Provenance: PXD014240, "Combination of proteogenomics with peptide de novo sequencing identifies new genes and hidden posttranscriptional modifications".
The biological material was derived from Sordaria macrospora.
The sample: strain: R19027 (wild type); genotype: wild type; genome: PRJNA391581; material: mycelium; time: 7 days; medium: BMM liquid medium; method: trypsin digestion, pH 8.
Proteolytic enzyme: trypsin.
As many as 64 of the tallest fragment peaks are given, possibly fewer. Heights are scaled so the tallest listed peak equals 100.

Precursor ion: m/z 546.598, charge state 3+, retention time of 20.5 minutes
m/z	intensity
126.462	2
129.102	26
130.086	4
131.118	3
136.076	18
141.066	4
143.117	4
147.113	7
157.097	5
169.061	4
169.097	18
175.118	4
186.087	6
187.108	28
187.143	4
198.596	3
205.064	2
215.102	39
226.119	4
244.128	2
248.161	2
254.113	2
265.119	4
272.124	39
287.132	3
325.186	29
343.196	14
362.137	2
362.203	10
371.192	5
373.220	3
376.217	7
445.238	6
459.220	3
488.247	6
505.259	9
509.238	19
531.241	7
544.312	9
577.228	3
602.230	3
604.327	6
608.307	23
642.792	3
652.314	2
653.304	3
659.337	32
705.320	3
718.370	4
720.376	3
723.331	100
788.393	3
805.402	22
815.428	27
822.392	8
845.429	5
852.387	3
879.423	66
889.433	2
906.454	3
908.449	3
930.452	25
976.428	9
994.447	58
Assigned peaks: 129.10 y1-H2O+; 130.09 y1-NH3+; 147.11 y1+; 169.06 b2-NH3+; 186.09 b2+; 244.13 y4-H2O++; 287.13 b3+; 376.22 y3+; 505.26 y4+; 604.33 y5+; 718.37 y6+; 805.40 y7+; 906.45 y8+
Proposed sequence: ANTQGM(+15.99)ITSNVETQK (prob. 0.90)
Mods: oxidation on M6 | Molecular formula: C65H112N20O27S | Backbone bonds with an ion: 9 of 14 | Protein match: PH domain-containing protein (SMACR_06313, A0A8S9A2Y7) | Protein positions: 105-119 | Species: Sordaria macrospora | Precursor neutral mass: 1636.772 Da | Order not fixed by the main ion series: A1-N2, Q4-I7, T13-Q14